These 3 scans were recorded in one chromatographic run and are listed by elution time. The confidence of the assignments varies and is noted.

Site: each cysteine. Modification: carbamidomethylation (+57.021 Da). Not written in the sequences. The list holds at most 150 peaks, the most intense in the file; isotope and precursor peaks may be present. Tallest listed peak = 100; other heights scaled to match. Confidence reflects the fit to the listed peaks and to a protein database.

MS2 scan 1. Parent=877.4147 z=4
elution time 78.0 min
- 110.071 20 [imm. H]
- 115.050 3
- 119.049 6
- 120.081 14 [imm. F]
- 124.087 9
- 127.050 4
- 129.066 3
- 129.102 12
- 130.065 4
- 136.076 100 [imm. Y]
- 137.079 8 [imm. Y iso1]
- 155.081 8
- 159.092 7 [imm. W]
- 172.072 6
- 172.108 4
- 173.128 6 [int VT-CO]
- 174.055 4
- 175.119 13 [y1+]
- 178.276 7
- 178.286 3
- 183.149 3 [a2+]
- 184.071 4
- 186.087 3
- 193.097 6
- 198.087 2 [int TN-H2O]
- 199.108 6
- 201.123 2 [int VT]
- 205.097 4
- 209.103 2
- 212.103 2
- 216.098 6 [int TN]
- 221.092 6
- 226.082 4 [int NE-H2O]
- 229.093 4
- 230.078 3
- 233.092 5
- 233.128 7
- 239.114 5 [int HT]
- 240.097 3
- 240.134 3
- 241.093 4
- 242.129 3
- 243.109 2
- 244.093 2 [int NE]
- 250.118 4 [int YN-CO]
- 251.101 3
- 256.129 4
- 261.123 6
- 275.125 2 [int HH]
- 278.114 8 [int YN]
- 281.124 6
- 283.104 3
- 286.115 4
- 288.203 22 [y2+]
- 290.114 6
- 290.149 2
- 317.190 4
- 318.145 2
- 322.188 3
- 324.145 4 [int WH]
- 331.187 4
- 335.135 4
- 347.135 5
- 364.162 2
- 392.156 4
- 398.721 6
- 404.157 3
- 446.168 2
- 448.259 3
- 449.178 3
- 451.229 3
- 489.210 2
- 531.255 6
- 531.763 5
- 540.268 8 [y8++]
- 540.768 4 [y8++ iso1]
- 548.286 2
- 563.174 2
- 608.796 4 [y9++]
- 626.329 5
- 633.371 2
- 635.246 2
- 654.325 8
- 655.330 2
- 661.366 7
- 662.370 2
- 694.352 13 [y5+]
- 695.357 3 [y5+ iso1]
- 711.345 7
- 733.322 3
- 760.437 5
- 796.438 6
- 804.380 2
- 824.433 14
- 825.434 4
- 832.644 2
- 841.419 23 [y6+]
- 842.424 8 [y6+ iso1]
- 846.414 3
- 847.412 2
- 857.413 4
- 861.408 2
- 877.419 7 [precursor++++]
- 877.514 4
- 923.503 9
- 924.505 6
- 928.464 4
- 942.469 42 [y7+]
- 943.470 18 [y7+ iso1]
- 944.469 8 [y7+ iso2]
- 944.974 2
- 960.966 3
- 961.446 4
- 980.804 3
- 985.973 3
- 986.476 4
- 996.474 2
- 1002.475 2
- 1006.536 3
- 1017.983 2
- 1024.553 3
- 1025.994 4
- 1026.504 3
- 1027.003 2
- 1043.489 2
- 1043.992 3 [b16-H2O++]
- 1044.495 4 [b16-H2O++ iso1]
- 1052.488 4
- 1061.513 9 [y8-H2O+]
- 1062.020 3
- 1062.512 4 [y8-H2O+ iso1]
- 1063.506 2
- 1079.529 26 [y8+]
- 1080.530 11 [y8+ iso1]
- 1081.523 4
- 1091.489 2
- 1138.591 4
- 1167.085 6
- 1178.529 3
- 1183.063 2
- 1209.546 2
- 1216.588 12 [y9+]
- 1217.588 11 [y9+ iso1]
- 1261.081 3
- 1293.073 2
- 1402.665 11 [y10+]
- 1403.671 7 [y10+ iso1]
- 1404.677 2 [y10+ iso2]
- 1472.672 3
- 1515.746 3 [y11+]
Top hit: PIEHGIVTNWDDMEK[Biotin]IWHHTFYNELR (40%)

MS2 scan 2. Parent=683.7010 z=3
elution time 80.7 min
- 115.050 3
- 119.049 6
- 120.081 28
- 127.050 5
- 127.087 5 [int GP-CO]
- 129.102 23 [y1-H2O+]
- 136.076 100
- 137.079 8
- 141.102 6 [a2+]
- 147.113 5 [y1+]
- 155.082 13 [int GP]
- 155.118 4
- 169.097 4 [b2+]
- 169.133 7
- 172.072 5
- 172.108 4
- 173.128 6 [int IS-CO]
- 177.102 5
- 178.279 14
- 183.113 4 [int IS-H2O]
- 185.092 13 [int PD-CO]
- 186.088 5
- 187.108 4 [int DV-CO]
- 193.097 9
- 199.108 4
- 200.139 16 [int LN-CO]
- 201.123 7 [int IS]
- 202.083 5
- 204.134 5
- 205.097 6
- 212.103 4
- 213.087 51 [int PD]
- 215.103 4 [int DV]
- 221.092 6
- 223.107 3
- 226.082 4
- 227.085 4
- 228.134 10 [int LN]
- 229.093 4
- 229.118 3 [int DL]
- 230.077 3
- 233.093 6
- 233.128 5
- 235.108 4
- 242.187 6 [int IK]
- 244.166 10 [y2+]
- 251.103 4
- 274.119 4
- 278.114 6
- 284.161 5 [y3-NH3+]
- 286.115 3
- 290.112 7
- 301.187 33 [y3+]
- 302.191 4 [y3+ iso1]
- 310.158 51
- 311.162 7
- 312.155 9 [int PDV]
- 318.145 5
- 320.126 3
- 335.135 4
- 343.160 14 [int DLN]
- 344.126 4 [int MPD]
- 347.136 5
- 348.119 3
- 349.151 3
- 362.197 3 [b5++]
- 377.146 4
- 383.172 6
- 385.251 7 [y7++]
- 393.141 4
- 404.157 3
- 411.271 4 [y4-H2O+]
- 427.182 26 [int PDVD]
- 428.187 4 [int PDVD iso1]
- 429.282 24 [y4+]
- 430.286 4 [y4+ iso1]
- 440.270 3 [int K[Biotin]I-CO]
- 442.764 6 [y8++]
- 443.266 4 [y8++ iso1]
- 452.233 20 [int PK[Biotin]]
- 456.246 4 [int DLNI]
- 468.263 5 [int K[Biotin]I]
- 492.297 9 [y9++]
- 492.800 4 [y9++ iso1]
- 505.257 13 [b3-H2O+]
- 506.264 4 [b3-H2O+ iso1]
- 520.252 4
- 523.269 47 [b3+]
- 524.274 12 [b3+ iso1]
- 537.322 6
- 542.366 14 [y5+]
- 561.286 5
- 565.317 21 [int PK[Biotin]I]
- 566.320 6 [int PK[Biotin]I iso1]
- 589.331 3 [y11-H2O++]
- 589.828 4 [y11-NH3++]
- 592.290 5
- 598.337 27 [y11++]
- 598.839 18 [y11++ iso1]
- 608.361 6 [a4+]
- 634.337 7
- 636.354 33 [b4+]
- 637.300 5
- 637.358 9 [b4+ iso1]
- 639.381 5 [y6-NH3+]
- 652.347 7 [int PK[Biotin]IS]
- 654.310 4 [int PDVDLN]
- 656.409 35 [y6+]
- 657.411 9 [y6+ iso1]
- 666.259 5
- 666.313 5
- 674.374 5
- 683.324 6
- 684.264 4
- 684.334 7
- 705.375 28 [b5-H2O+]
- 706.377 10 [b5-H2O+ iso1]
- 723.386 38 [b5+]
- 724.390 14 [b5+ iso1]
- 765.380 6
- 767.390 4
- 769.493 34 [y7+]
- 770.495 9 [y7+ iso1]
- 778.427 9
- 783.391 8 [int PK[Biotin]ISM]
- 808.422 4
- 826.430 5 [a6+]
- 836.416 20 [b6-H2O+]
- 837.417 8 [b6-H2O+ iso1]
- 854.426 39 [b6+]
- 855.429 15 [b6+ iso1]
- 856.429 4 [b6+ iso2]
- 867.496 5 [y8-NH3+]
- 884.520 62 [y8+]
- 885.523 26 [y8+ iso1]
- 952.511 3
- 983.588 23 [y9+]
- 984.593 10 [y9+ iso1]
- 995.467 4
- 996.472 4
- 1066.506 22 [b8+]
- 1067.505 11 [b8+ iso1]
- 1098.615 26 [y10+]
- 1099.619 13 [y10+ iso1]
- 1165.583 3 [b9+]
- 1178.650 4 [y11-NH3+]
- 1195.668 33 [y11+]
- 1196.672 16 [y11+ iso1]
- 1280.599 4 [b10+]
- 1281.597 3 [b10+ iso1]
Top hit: APK[Biotin]ISMPDVDLNIKGPK (65%)

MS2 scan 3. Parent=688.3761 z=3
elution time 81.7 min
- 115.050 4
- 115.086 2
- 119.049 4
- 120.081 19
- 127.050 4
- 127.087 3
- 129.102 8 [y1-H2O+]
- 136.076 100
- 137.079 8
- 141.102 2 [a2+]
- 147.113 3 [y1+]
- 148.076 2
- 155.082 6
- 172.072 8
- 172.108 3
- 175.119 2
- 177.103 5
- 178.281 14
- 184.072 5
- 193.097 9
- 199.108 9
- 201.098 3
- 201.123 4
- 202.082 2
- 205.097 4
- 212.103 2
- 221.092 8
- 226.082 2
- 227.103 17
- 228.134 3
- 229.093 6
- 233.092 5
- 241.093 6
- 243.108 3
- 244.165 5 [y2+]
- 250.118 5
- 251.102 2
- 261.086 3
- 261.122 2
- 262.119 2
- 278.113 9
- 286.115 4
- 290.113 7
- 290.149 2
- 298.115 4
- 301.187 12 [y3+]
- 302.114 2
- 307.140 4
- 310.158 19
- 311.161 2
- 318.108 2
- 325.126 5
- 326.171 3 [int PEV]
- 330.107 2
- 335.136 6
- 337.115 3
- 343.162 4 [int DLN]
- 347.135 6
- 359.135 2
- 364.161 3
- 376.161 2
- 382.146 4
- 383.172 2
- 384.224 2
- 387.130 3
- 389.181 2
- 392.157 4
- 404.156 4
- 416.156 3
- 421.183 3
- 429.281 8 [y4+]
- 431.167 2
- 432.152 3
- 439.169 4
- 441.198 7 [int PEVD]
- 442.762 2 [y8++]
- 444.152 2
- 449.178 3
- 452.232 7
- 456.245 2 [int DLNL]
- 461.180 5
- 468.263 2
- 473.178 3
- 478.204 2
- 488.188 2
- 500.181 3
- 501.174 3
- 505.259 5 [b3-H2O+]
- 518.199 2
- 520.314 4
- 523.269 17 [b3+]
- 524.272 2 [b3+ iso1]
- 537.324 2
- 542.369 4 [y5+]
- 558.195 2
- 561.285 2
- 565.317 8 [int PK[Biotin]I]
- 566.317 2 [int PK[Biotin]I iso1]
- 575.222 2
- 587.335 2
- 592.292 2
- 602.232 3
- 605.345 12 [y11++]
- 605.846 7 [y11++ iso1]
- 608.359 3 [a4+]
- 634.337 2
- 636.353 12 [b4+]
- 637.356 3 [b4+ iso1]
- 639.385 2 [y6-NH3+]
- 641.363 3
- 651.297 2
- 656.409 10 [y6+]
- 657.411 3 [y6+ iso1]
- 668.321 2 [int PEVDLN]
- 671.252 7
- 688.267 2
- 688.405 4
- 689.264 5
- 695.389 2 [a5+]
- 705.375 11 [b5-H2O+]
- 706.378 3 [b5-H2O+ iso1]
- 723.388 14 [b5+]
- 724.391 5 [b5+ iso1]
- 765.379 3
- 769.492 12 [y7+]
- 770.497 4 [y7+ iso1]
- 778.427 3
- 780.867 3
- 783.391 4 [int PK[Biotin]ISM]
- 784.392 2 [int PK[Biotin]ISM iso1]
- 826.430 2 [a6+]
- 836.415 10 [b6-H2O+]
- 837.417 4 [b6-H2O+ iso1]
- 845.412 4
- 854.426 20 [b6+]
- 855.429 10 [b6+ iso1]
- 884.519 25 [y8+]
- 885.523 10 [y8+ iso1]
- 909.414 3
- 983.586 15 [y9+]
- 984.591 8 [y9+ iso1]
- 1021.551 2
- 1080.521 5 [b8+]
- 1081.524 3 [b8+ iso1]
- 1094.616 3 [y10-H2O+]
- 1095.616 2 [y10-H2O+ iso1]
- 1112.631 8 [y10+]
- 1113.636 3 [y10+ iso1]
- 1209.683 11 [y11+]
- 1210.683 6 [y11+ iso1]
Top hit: APK[Biotin]ISMPEVDLNLKGPK (80%)

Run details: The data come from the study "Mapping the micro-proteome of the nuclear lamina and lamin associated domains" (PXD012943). The sample analysed here came from Mus musculus. Proximity labelling (BioID with BioSITe peptide enrichment) in mouse fibroblasts maps proteins at the nuclear lamina and lamin-associated domains (LADs). Cells expressing BirA-m6A-tracer with DD-Dam-LMNB1 were grown with or without shield-1 ligand, and compared with LAP2β-BioID and BirA-m6A-tracer-only controls. Nuclei isolated, lysed in urea, trypsin digested, biotinylated peptides enriched with anti-biotin antibody (BioSITe), C18 desalted; nanoLC-MS/MS on Orbitrap Fusion Lumos, 95 min gradient, HCD. enzyme=trypsin. The experiment used HCD for fragmentation.